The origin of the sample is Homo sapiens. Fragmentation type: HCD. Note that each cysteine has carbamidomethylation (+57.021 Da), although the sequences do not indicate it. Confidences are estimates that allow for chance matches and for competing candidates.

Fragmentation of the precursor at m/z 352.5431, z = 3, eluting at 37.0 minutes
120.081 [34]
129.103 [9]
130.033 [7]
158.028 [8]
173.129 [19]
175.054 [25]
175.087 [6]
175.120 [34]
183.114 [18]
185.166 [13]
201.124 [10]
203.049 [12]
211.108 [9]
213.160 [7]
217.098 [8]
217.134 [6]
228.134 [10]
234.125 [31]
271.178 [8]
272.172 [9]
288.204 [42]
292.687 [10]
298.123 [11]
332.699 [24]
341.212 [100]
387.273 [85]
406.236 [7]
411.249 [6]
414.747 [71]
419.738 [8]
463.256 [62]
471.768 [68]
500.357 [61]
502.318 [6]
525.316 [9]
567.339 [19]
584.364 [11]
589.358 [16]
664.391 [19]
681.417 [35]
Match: LNFPGVRPR (confident)
PTMs: none
Elemental formula: C48H78N16O11
Calculated mass: 1054.6036 Da
Mass error: +3.7 ppm
Bonds covered: 6 of 8
Protein: Sialic acid-binding Ig-like lectin 10 (SIGLEC10, Q96LC7)
Position in protein: 670-678
Taxon: Homo sapiens
Neutral mass: 1054.607 Da
Order not fixed by the main ion series: G5-R7
Peak assignments:
- immonium F, 120.081
- y1, 175.120
- b2-NH3, 211.108
- b2, 228.134
- y2, 272.172
- y5²⁺, 292.687
- y6-NH3²⁺, 332.699
- y6²⁺, 341.212
- y7-NH3²⁺, 406.236
- y3-NH3, 411.249
- y7²⁺, 414.747
- y8-NH3²⁺, 463.256
- y8²⁺, 471.768
- y5-NH3, 567.339
- y5, 584.364
- y6-NH3, 664.391
- y6, 681.417